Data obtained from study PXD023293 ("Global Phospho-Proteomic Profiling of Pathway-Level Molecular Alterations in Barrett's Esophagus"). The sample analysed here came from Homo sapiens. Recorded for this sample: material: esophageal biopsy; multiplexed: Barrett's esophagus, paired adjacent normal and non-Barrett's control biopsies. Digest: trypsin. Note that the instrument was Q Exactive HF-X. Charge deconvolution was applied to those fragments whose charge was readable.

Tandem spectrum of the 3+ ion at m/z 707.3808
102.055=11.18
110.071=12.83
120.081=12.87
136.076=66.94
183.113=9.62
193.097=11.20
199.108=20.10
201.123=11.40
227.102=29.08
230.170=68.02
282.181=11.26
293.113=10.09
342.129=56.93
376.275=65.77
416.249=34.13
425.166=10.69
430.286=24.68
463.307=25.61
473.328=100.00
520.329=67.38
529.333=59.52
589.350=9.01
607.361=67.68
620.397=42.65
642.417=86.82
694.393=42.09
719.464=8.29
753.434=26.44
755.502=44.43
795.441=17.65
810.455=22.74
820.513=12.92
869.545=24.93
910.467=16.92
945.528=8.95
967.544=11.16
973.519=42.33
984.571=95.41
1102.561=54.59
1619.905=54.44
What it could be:
* [+229.1629]-WLLLNDPEDTSSGSK[+229.1629]	99%
Modifications: a TMT 6/10/11-plex tag on the N-terminus and a TMT 6/10/11-plex tag on K15
Calculated mass: 2119.1203 Da
Error: +0.1 ppm
Intensity explained: 61%
Protein: Myoferlin (MYOF, Q9NZM1)
Position in protein: 299-313
Taxon: Homo sapiens
Measured neutral mass: 2119.121 Da
Explained peaks: 376.275 = y1, 463.307 = y2, 520.329 = y3, 607.361 = y4, 694.393 = y5, 795.441 = y6, 910.467 = y7, 416.249 = b1, 529.333 = b2, 642.417 = b3, 755.502 = b4, 869.545 = b5, 984.571 = b6, 589.350 = y4-H2O, 967.544 = b6-NH3, 199.108 = int. PE-CO, 227.102 = int. PE, 342.129 = int. DPE, 102.055 = imm E, 230.170 = tag ion